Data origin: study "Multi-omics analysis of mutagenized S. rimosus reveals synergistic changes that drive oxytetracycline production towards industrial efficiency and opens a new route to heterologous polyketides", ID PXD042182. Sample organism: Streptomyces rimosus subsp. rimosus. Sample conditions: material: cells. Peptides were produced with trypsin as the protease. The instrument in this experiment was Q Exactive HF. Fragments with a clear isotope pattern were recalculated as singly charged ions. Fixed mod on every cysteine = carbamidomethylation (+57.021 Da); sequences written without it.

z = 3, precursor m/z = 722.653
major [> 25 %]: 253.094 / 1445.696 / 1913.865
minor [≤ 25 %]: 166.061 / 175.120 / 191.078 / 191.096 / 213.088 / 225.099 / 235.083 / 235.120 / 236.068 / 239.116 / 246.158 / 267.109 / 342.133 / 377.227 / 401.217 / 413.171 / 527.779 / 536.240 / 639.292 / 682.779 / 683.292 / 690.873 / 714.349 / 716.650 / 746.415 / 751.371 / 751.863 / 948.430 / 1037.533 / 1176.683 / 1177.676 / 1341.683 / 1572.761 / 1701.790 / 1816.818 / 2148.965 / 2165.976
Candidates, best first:
1) DHPDEACGMVAGPAGSGRPER, 90%
Explained intensity: 67% | Protein's organism: Streptomyces rimosus | Measured neutral mass: 2164.937 Da
Fragment ions: y1+ at 175.120; y3+ at 401.217; y11++ at 527.779; y14+ at 1341.683; y15++ at 751.371; y16+ at 1572.761; y17+ at 1701.790; y18+ at 1816.818; y19+ at 1913.865; b2+ at 253.094; y11-NH3+ at 1037.533; y19-H2O++ at 948.430; b2-H2O+ at 235.083; a2+ at 225.099; p-H2O+++ at 716.650; internal PD at 213.088; internal HP at 235.120; internal PDE at 342.133; internal PDEA at 413.171